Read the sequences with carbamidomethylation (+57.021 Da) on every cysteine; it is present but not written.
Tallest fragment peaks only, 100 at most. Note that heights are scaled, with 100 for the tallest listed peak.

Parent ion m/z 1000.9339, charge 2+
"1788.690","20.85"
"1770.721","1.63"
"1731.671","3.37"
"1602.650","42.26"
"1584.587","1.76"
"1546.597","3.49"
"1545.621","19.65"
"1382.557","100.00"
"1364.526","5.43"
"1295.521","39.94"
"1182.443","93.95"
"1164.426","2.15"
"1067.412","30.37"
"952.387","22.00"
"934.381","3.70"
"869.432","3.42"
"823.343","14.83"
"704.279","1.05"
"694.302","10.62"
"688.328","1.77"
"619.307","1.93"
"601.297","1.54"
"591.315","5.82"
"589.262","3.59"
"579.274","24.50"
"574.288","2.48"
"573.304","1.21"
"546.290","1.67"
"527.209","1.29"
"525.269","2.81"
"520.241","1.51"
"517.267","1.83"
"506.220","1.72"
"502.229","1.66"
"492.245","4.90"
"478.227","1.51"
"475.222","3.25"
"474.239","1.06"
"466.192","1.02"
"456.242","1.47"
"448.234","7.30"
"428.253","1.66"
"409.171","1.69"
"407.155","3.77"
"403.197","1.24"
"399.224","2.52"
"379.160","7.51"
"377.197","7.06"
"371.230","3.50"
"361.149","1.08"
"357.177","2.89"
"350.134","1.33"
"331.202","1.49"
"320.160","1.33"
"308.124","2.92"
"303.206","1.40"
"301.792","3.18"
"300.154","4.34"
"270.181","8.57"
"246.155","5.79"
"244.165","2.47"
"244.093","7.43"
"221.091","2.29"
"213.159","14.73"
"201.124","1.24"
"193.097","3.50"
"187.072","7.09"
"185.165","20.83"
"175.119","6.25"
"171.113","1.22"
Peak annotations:
175.119  y1
246.155  y2
377.197  y3
448.234  y4
579.274  y5
694.302  y6
823.343  y7
952.387  y8
1067.412  y9
1182.443  y10
1295.521  y11
1382.557  y12
1545.621  y13
1602.650  y14
1731.671  y15
1788.690  y16
213.159  b2
270.181  b3
399.224  b4
456.242  b5
619.307  b6
934.381  y8-18
1164.426  y10-18
601.297  b6-18
688.328  b7-18
185.165  a2
371.230  a4
428.253  a5
591.315  a6
171.113  int. LG
187.072  int. GE
193.097  int. GY-28
201.124  int. SI
221.091  int. GY
244.093  int. GEG
300.154  int. LGE
308.124  int. GYS
350.134  int. EGY
357.177  int. LGEG
407.155  int. GEGY
Peptide: VLGEGYSIDDEEDMAMAR
Conf.: 99%
Alternative assignments: none close
Error: +1.5 ppm
Source protein: Tr-type G domain-containing protein (SMACR_05788, A0A8S8ZHF0)
Protein positions: 522-539
Protein's organism: Sordaria macrospora
Precursor neutral mass: 1999.853 Da

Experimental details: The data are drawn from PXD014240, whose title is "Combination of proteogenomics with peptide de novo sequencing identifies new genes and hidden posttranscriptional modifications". The sample material stems from Sordaria macrospora. Recorded for this sample: strain: R19027 (wild type); genotype: wild type; genome: PRJNA391581; material: mycelium; time: 7 days; medium: BMM liquid medium; method: trypsin digestion, pH 8. Digested with trypsin.